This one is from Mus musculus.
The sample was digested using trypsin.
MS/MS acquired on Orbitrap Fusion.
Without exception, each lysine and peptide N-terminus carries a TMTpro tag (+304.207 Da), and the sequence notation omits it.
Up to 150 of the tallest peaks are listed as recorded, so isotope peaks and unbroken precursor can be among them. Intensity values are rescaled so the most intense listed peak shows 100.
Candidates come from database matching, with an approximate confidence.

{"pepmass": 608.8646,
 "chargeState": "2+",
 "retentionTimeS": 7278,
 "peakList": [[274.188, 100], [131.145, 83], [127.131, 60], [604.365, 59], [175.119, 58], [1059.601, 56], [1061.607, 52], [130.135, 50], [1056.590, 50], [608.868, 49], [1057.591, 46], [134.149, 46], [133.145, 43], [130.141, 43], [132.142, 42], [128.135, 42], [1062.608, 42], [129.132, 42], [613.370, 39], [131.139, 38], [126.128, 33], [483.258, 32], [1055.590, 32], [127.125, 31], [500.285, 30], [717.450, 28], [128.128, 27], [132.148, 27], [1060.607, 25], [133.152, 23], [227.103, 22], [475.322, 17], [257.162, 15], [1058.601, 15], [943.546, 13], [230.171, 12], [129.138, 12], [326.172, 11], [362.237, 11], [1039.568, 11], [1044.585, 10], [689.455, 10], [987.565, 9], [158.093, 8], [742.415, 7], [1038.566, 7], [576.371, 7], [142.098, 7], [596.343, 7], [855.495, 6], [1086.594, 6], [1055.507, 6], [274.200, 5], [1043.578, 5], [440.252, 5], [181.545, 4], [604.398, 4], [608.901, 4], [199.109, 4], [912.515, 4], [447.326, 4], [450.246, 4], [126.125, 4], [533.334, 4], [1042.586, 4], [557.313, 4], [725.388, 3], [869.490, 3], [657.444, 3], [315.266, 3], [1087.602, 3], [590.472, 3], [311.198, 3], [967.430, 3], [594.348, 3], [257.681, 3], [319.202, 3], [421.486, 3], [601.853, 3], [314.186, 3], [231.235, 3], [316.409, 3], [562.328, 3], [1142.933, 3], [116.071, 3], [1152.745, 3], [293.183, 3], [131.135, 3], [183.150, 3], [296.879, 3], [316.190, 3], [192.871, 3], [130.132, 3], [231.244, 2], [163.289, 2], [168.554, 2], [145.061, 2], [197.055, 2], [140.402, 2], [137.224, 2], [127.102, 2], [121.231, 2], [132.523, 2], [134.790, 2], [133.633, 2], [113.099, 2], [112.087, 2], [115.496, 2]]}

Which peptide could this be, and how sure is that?
- GIEIPEVR [near certain]

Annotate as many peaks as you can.
imm. R-NH3 (112.087); reporter ion (126.125); reporter ion (126.128); reporter ion (127.125); reporter ion (127.131); reporter ion (128.128); reporter ion (128.135); reporter ion (129.132); reporter ion (129.138); reporter ion (130.132); reporter ion (130.135); reporter ion (130.141); reporter ion (131.135); reporter ion (131.139); reporter ion (131.145); reporter ion (132.142); reporter ion (132.148); reporter ion (133.145); reporter ion (133.152); reporter ion (134.149); y1-NH3 (158.093); y1 (175.119); int(PE-CO) (199.109); int(PE) (227.103); y2-NH3 (257.162); y2 (274.188); int(PEV) (326.172); b1 (362.237); a2 (447.326); b2 (475.322); y4-NH3 (483.258); y4 (500.285); a3 (576.371); y5-NH3 (596.343); b3 (604.365); parent++ (608.868); y5 (613.370); a4 (689.455); b4 (717.450); y6-NH3 (725.388); y6 (742.415); y7 (855.495); b6 (943.546)

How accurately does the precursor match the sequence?
The theoretical m/z is 608.8647, which gives an error of -0.1 ppm.

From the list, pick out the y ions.
y1, y2, y4, y5, y6 and y7.

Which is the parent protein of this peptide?
Dihydrolipoyl dehydrogenase, mitochondrial (Dld, O08749), residues 110 to 117.